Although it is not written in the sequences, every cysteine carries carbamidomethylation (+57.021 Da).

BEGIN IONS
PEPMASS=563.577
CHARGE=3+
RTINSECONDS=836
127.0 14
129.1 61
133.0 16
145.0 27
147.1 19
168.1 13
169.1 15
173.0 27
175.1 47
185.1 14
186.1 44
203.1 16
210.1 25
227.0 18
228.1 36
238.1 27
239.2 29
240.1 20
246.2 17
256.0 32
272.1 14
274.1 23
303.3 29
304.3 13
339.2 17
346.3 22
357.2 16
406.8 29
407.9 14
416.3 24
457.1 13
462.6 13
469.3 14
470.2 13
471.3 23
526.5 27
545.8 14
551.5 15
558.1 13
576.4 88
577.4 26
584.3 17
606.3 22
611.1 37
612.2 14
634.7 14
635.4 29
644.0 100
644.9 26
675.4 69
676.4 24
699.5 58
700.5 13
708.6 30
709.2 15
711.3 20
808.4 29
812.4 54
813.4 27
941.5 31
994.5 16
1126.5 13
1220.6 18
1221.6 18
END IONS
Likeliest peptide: DGTECGQEHVCIQR
Probability: 0.99
Modifications: only the fixed ones
Formula: C65H105N23O26S2
Intensity explained: 47%
Measured neutral mass: 1687.709 Da
Order not fixed by the main ion series: D1-G2, G6-Q7
Ion assignments: 145.0 is a2 | 173.0 is b2 | 175.1 is y1 | 246.2 is a3 | 274.1 is b3 | 303.3 is y2 | 406.8 is y6^2+ | 416.3 is y3 | 471.3 is y7^2+ | 526.5 is y8-18^2+ | 576.4 is y4 | 577.4 is y4 M+1 | 644.0 is y10^2+ | 675.4 is y5 | 676.4 is y5 M+1 | 699.5 is y11-18^2+ | 708.6 is y11^2+ | 812.4 is y6 | 813.4 is y6 M+1 | 941.5 is y7 | 1126.5 is y9

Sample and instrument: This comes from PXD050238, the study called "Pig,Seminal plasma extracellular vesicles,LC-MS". Source species: Sus scrofa domesticus. Sample conditions: strain: Yorkshire; material: seminal plasma extracellular vesicles; extract: ultracentrifugation-isolated vesicles, urea lysis, FASP trypsin digest. Enzymatic digestion was performed using trypsin. These are HCD spectra acquired on Orbitrap Fusion. Fragment m/z values are accurate only to about 0.5.